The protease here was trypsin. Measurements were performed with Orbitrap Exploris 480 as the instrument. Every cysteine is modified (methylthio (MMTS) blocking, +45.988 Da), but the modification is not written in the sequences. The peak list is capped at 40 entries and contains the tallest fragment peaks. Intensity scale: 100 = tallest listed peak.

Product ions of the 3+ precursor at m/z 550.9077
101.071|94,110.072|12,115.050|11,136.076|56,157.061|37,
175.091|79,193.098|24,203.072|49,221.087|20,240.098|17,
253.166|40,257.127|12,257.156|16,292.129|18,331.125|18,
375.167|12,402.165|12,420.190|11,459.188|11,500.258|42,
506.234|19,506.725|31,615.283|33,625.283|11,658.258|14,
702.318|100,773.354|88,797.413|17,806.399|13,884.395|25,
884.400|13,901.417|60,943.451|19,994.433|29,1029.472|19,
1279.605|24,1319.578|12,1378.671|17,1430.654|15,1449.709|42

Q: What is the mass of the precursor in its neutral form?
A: 1649.701 Da, obtained as 3 × (m/z − 1.00728).

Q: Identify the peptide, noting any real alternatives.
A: SDQAGYQQASDTSHR
Estimated confidence: very strong
Also possible: none found

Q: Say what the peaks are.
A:
| m/z | ion |
|---|---|
| 101.071 | immonium Q |
| 110.072 | immonium H |
| 136.076 | immonium Y |
| 257.127 | internal QQ |
| 292.129 | internal YQ |
| 331.125 | b3+ |
| 402.165 | b4+ |
| 420.190 | internal YQQ |
| 459.188 | b5+ |
| 500.258 | y4+ |
| 506.234 | y9-H2O++ |
| 506.725 | y9-NH3++ |
| 615.283 | y5+ |
| 625.283 | y11++ |
| 702.318 | y6+ |
| 773.354 | y7+ |
| 884.395 | y8-NH3+ |
| 901.417 | y8+ |
| 1029.472 | y9+ |
| 1430.654 | y13-H2O+ |

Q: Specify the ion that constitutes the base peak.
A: It is y6+ at m/z 702.318: the last 6 residues (SDTSHR), charge 1+.